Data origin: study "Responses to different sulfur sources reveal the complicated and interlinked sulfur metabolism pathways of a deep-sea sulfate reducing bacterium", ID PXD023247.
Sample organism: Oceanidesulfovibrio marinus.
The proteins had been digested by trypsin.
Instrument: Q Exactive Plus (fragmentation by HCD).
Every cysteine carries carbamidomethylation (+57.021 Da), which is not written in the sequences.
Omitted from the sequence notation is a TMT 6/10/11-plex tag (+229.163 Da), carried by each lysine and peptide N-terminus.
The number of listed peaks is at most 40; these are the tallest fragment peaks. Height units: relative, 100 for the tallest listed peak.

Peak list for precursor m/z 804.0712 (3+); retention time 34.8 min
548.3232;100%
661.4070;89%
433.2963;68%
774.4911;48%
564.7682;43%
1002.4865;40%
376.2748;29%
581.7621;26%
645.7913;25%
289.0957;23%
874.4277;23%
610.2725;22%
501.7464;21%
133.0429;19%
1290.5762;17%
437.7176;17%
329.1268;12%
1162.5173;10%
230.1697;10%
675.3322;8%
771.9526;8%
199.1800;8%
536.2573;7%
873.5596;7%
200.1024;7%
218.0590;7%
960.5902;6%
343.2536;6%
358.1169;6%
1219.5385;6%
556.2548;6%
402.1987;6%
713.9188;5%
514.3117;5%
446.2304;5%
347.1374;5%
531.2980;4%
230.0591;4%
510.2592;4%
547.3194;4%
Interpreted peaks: 376.2748 y1, 433.2963 y2, 548.3232 y3, 661.4070 y4, 774.4911 y5, 873.5596 y6, 960.5902 y7, 343.2536 b1, 675.3322 b4, 874.4277 b6, 1002.4865 b7, 1162.5173 b8, 1219.5385 b9, 1290.5762 b10, 531.2980 y3-NH3, 200.1024 QA internal, 218.0590 GC internal, 289.0957 QC internal, 329.1268 CSV-H2O internal, 347.1374 CSV internal, 133.0429 immonium C(cam), 230.1697 whole tag
Peptide: IGCDQAQCGACSVIIN(deam)GK
Match probability: 0.99
Could also be: none
Error: +2.5 ppm
Share of listed intensity explained: 71%
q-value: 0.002
Observed mass: 2409.192 Da
Order not shown by the fragments: G2-D4, Q5-A6